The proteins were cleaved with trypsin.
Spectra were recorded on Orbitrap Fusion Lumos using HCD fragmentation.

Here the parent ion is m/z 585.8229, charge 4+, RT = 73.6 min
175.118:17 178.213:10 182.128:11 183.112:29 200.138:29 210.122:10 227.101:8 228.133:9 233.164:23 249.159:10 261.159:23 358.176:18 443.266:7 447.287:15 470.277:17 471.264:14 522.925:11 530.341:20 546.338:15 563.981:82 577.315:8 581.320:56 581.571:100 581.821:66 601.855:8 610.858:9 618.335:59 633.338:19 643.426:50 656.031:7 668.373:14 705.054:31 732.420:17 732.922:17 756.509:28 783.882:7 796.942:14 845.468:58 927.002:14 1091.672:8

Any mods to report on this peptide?
No, nothing to report.

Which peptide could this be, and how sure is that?
QVFLYPEKDEPTHILNIKR
ID confidence: confident

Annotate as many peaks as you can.
175.118 [y(1)]; 200.138 [a(2)]; 210.122 [b(2)-H2O]; 227.101 [int(PE)]; 228.133 [b(2)]; 233.164 [int(FL-CO)]; 261.159 [int(FL)]; 358.176 [b(3)-NH3]; 447.287 [y(7)++]; 470.277 [b(4)-H2O]; 471.264 [b(4)-NH3]; 530.341 [y(4)]; 546.338 [y(9)++]; 563.981 [y(14)+++]; 581.320 [parent-H2O++++]; 581.571 [parent-NH3++++]; 581.821 [parent-NH3++++ M+1]; 601.855 [y(10)-H2O++]; 610.858 [y(10)++]; 618.335 [y(15)+++]; 633.338 [b(5)-H2O]; 643.426 [y(5)]; 656.031 [y(16)+++]; 668.373 [y(11)++]; 705.054 [y(17)+++]; 732.420 [y(12)++]; 732.922 [y(12)++ M+1]; 756.509 [y(6)]; 783.882 [b(13)-H2O++]; 796.942 [y(13)++]; 845.468 [y(14)++]; 927.002 [y(15)++]; 1091.672 [y(9)]